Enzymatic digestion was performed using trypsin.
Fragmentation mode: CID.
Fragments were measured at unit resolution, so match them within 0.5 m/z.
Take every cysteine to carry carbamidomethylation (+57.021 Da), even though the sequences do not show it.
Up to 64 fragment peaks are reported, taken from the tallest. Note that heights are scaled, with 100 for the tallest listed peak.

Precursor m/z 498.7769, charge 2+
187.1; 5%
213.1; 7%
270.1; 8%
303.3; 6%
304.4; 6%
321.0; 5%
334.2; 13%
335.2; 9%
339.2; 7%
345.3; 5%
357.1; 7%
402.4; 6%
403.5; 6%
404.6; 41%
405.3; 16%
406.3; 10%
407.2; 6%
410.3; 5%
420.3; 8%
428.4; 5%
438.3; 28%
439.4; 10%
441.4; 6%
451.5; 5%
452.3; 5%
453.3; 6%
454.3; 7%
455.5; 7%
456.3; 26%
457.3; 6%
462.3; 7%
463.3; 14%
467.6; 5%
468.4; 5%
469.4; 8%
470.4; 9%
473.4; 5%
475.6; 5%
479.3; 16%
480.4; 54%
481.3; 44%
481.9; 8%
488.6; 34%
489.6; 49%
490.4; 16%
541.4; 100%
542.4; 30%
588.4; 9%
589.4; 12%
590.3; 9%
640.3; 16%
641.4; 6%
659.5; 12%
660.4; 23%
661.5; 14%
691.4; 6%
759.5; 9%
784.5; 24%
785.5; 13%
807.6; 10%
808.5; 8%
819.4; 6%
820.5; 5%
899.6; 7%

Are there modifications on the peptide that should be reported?
No modification to report.

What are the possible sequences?
  PDGSVPVGLR (99%)

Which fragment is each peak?
- 213.1: b2
- 270.1: b3
- 339.2: b4-H2O
- 345.3: y3
- 357.1: b4
- 438.3: b5-H2O
- 439.4: b5-H2O isotope
- 456.3: b5
- 457.3: b5 isotope
- 489.6: parent-H2O(2+)
- 541.4: y5
- 542.4: y5 isotope
- 640.3: y6
- 641.4: y6 isotope
- 691.4: b8-H2O
- 784.5: y8
- 785.5: y8 isotope
- 899.6: y9

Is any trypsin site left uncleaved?
There are none.